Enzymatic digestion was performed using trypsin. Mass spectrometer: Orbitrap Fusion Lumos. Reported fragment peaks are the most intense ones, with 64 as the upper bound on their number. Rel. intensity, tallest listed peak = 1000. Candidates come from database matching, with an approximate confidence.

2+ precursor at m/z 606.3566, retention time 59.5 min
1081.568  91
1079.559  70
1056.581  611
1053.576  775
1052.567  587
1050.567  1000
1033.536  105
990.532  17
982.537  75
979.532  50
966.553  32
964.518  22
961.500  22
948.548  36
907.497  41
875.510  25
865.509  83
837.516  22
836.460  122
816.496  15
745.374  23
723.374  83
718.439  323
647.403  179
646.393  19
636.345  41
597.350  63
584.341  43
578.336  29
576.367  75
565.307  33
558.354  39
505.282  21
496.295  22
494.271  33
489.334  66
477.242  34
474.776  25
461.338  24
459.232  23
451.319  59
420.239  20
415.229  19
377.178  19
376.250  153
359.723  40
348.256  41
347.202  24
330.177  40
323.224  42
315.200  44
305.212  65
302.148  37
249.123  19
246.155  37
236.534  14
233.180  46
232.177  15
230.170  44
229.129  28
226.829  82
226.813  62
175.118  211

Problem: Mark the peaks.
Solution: [(718.439, "b5+"), (175.118, "y1+"), (647.403, "b4+"), (376.250, "b1+"), (836.460, "y8+"), (723.374, "y7+"), (865.509, "b6+"), (576.367, "b3+"), (489.334, "b2+"), (305.212, "intact tag"), (597.350, "parent-H2O++"), (348.256, "a1+"), (636.345, "y6+"), (330.177, "y3-NH3+"), (558.354, "b3-H2O+"), (246.155, "y2+"), (948.548, "b7-H2O+"), (477.242, "y4-NH3+"), (494.271, "y4+"), (565.307, "y5+"), (966.553, "b7+"), (229.129, "y2-NH3+"), (347.202, "y3+"), (461.338, "a2+"), (837.516, "a6+"), (377.178, "SAAF internal")]

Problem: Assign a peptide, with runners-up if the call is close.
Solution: [TMTpro]-AISAAFTAR
Reliability: almost certain

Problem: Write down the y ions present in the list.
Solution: y1, y2, y3, y4, y5, y6, y7 and y8.

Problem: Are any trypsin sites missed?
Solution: Count: 0.